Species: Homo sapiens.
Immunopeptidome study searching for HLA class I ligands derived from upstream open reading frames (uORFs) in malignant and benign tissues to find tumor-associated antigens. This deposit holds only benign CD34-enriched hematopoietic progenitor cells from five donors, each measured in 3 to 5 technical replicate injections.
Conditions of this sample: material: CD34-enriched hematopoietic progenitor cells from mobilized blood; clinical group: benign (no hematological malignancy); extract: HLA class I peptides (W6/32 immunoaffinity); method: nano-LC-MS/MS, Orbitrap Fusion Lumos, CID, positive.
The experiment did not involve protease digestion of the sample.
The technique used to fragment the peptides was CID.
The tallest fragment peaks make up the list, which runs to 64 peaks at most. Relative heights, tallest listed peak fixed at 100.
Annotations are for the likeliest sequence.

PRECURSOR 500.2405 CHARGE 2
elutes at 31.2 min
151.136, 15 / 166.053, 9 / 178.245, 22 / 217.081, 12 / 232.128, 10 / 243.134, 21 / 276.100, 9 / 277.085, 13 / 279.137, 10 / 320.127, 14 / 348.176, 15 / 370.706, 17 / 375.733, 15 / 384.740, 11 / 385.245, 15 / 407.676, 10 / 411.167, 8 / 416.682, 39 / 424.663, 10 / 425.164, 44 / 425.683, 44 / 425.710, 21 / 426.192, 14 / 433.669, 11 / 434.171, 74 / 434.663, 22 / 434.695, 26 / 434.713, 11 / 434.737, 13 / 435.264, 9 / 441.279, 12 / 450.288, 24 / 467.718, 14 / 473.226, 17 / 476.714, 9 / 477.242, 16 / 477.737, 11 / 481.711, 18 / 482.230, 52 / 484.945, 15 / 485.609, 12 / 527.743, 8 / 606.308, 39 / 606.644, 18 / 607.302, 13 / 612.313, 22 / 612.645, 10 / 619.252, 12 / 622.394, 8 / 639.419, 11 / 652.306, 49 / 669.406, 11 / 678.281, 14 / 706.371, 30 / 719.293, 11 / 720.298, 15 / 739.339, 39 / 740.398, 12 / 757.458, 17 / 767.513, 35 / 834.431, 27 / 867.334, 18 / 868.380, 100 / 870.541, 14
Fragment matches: 348.18 -> y3+ +SEL | 652.31 -> b6+ | 739.34 -> b7+ +S | 868.38 -> b8+ +E | 434.70 -> b8++ | 243.13 -> y2-H2O+
Ranking:
1) SRSSSFSEL | very likely
Modified residues: none
Precursor mass error: -0.4 ppm
Intensity explained: 19%
Source protein: EEIG family member 2 (EEIG2, Q5T8I3)
Protein's organism: Homo sapiens
Neutral mass: 998.466 Da
Order not shown by the fragments: S1-F6
Probably mixed in: KLLGNIKNV (2+, m/z 499.82): 232.13 -> y2+ | 639.42 -> b6+ | 757.46 -> y7+ | 767.51 -> b7+ | 870.54 -> y8+